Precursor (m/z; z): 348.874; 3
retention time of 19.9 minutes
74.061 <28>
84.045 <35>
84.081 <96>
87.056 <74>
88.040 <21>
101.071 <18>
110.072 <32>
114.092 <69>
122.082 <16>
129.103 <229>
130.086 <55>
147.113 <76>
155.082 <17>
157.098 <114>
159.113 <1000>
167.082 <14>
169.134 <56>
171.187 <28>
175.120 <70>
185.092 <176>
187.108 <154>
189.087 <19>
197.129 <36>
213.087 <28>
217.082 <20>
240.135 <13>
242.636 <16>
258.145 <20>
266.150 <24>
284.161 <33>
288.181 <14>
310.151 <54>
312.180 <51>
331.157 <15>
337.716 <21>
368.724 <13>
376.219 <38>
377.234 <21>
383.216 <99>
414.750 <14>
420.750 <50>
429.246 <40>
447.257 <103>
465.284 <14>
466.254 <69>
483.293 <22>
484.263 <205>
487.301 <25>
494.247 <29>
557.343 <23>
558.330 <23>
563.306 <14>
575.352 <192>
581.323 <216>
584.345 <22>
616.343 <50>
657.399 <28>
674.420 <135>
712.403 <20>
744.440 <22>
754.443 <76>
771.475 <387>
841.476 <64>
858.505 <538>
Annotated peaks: 147.113 [y(1)], 74.061 [y(1)++], 376.219 [y(3)], 447.257 [y(4)], 575.352 [y(5)], 288.181 [y(5)++], 674.420 [y(6)], 337.716 [y(6)++], 771.475 [y(7)], 858.505 [y(8)], 187.108 [b(2)], 129.103 [y(1)-H2O], 130.086 [y(1)-NH3], 258.145 [y(2)-NH3], 429.246 [y(4)-H2O], 557.343 [y(5)-H2O], 558.330 [y(5)-NH3], 657.399 [y(6)-NH3], 754.443 [y(7)-NH3], 377.234 [y(7)-H2O++], 841.476 [y(8)-NH3], 420.750 [y(8)-H2O++], 159.113 [a(2)], 157.098 [internal-SP-CO], 167.082 [internal-SP-H2O], 169.134 [internal-PV-CO], 185.092 [internal-SP], 197.129 [internal-PV], 266.150 [internal-VSP-H2O], 284.161 [internal-VSP], 84.045 [immonium Q-NH3], 84.081 [immonium K-NH3], 101.071 [immonium Q]
ID: SVSPVKATQK - 99%
Modified residues: none
Calculated mass: 1043.5975 Da
Backbone bonds with an ion: 7 of 9
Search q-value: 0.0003
From protein: GAS2-like protein 3 (GAS2L3, Q86XJ1)
Species: Homo sapiens
Precursor neutral mass: 1043.600 Da

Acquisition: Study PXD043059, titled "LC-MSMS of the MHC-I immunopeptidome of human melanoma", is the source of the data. In terms of species, the sample is from Homo sapiens. Conditions of this sample: extract: MHC class I immunoprecipitated peptides. The peptides were analyzed without enzymatic digestion. Measurements were performed with orbitrap as the instrument.